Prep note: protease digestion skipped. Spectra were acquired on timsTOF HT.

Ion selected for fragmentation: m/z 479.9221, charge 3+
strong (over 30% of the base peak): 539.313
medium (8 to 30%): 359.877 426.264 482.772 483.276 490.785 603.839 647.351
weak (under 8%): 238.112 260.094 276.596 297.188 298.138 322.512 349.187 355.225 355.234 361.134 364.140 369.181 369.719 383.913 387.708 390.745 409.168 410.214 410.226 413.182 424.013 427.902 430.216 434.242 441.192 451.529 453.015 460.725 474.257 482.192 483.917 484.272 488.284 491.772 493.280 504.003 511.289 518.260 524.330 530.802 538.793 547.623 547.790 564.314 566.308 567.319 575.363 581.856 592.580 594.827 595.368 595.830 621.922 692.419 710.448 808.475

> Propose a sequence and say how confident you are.
GSSEPEAAPAPRRL (near certain)

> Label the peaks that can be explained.
internal PEA = 298.138 | y6++ = 355.225 | b4 = 361.134 | y7++ = 390.745 | y8++ = 426.264 | y9++ = 490.785 | y4-NH3 = 524.330 | y10-NH3++ = 530.802 | y10++ = 539.313 | y11-H2O++ = 594.827 | y5-NH3 = 595.368 | y11++ = 603.839 | y12++ = 647.351 | y6-NH3 = 692.419

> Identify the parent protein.
ProSAAS (Pcsk1n, Q9QXV0), residues 203 to 216.